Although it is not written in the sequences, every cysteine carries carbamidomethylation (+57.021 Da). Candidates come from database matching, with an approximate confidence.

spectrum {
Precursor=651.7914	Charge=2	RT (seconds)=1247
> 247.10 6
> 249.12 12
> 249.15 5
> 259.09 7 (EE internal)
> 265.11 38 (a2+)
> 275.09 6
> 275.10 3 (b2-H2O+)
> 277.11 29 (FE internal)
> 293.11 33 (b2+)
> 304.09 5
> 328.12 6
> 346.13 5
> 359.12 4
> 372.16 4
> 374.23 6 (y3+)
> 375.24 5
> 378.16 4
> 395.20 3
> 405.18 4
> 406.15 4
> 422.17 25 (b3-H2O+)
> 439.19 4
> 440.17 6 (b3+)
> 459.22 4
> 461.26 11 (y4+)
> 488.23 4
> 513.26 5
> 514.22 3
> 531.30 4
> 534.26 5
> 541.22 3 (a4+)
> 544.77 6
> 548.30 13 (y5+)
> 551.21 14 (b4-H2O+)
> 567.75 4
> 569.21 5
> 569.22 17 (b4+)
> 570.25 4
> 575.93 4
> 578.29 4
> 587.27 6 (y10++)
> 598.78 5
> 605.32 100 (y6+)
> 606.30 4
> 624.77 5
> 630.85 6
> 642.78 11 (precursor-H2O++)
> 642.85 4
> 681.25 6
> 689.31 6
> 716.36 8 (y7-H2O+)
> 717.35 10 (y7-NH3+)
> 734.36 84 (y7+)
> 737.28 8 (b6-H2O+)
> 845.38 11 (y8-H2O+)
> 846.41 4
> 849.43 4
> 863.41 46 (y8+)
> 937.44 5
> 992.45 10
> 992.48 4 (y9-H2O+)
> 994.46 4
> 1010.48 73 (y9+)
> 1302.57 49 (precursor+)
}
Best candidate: EYFEEGSSNIK
Posterior probability: 99%
Lower-ranked matches: none
Explained intensity: 77%
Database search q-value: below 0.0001
Residues whose order the peaks leave open: N9-K11

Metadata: The proteins underwent trypsin digestion.